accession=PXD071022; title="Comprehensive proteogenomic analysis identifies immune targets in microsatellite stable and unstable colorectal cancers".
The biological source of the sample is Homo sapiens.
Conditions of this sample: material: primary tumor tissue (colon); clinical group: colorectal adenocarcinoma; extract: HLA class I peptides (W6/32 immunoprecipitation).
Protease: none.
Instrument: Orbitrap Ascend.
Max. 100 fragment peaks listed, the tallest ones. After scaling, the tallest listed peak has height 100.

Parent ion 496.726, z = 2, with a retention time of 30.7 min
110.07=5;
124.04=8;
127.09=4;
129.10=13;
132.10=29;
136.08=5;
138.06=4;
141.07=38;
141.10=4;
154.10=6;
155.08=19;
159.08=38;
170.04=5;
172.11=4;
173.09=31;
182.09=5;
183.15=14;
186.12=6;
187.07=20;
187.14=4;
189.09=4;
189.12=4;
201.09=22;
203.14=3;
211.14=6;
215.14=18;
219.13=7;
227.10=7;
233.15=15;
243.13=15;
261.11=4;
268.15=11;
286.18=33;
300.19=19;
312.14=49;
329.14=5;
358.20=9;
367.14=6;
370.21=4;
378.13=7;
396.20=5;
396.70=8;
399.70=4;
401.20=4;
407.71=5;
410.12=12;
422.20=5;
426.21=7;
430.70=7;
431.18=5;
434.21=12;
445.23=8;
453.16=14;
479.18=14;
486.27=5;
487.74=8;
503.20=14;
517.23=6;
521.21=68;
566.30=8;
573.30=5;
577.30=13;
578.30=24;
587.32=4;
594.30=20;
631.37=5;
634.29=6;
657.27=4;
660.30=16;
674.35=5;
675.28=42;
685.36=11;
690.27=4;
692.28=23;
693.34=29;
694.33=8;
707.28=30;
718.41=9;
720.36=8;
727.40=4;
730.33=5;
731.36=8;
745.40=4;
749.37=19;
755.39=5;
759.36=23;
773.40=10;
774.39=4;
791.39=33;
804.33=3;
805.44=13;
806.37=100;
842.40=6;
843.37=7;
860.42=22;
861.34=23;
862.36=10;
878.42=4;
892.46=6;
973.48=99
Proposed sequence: GEPGHGGDPGL
Est. probability: 0.99
Not ruled out: none close
Mods: none
Calculated monoisotopic mass: 991.4359 Da
Share of listed intensity explained: 25%
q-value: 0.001
Protein match: Filamin-A (FLNA, P21333)
Protein's organism: Homo sapiens
Residues the ladder does not order: G1-E2, P3-G7
Peak annotations: 110.07 -> imm H, 132.10 -> y1, 159.08 -> a2, 187.07 -> b2, 189.12 -> y2, 286.18 -> y3, 367.14 -> HGGD internal, 401.20 -> y4, 431.18 -> b10²⁺, 521.21 -> PGHGGD internal, 707.28 -> b8, 804.33 -> b9, 806.37 -> y9